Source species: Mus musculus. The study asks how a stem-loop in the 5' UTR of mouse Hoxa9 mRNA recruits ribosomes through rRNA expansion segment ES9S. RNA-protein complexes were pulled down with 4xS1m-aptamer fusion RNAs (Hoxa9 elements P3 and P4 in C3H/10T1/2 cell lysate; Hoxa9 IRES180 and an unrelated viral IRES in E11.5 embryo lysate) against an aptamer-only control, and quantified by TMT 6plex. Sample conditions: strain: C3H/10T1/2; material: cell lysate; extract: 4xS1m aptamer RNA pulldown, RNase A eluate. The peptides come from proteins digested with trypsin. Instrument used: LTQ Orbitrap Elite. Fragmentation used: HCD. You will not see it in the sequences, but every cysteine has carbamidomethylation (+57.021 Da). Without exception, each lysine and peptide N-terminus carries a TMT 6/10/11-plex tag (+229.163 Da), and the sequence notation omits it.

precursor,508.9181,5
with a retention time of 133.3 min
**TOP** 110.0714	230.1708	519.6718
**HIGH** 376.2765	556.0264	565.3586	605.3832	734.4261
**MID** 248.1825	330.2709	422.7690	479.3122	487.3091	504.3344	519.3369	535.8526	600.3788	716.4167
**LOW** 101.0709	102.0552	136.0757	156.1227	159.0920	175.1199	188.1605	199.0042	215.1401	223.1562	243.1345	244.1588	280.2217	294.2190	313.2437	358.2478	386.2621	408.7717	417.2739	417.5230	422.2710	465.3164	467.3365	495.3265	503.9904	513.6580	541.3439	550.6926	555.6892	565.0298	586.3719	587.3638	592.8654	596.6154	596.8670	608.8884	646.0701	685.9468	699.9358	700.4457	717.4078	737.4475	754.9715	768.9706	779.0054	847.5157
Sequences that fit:
1) KQEILEKHIETQK	firm
Precursor mass error: +1.3 ppm | Explained intensity: 73% | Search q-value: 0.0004 | Protein match: RNA-binding protein 26 (Rbm26, Q6NZN0) | Residues: 746-758 | Protein's organism: Mus musculus | Stretches of unproven order: none
Annotated peaks:
mz,ion
101.0709,Q immonium
102.0552,E immonium
110.0714,H immonium
215.1401,EI-CO internal
230.1708,cleaved tag
243.1345,EI internal
244.1588,y2-NH3++
294.2190,b1++
358.2478,b2++
376.2765,y1
422.7690,b3++
479.3122,b4++
487.3091,y2-NH3
495.3265,KH internal
504.3344,y2
519.6718,b7+++
535.8526,b5++
565.3586,b8+++
600.3788,b6++
605.3832,y3
646.0701,b10+++
716.4167,y4-H2O
734.4261,y4
737.4475,LEKH internal
779.0054,b7++
847.5157,y5